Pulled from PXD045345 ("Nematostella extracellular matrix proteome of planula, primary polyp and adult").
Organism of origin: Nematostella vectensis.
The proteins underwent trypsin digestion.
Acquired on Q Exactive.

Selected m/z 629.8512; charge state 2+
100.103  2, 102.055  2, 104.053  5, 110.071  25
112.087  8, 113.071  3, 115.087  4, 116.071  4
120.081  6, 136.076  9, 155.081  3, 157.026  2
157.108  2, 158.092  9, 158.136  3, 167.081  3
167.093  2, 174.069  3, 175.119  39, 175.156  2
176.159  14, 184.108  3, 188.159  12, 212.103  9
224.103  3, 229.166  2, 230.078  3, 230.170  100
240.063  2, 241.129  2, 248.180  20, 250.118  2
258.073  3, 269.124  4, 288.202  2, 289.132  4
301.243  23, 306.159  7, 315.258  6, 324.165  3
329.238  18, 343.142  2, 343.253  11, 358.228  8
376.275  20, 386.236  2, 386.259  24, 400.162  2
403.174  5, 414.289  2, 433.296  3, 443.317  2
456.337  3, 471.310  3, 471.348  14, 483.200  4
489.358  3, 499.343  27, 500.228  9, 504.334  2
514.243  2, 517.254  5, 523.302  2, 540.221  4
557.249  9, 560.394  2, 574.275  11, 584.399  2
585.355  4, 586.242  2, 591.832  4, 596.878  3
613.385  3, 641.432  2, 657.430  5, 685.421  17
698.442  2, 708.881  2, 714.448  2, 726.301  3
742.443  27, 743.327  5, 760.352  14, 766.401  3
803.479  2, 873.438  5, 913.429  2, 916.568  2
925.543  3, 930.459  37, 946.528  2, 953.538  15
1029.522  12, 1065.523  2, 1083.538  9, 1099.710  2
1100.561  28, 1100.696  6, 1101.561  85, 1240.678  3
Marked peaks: 175.119 (y1+); 306.159 (y2+); 517.254 (y4+); 574.275 (y5+); 760.352 (y6+); 873.438 (y7+); 930.459 (y8+); 329.238 (b1+); 386.259 (b2+); 499.343 (b3+); 685.421 (b4+); 742.443 (b5+); 953.538 (b7+); 157.108 (y1-H2O+); 158.092 (y1-NH3+); 289.132 (y2-NH3+); 403.174 (y3-NH3+); 500.228 (y4-NH3+); 557.249 (y5-NH3+); 743.327 (y6-NH3+); 913.429 (y8-NH3+); 301.243 (a1+); 471.348 (a3+); 657.430 (a4+); 714.448 (a5+); 925.543 (a7+); 269.124 (internal-GPN); 343.142 (internal-PNM); 400.162 (internal-GPNM); 104.053 (immonium M); 112.087 (immonium R-NH3); 230.170 (whole tag)
Rank 1: [TMT6plex]-VGIWGPNMR 99%
PTMs: a TMT 6/10/11-plex tag on the N-terminus; Mass error: +1.9 ppm; Explained intensity: 53%; Bonds covered: 7 of 8; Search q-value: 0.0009; Order not fixed by the main ion series: P6-N7